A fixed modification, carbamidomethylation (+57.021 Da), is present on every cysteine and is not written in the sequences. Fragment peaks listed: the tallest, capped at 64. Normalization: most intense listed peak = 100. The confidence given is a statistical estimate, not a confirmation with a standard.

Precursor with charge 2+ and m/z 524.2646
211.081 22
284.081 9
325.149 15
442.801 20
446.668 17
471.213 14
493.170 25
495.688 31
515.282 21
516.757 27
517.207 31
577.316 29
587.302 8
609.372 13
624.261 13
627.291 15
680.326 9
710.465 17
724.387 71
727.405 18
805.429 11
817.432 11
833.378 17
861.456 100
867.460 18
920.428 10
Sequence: WHFSTLEK (confidence 0.90)
Modifications: none
Molecular formula: C50H70N12O13
Calculated mass: 1046.5185 Da
Error: -3.7 ppm
Matched intensity: 36%
Bond coverage: 3 of 7
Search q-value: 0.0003
Measured neutral mass: 1046.515 Da
Order not fixed by the main ion series: S4-K8
Assignments: 577.316 is y5 | 724.387 is y6 | 861.456 is y7 | 471.213 is b3

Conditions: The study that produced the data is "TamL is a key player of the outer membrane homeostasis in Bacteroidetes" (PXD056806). In terms of species, the sample is from Flavobacterium johnsoniae. Sample conditions: medium: CYE medium. The proteins underwent trypsin digestion. Measurements were performed with timsTOF Pro as the instrument.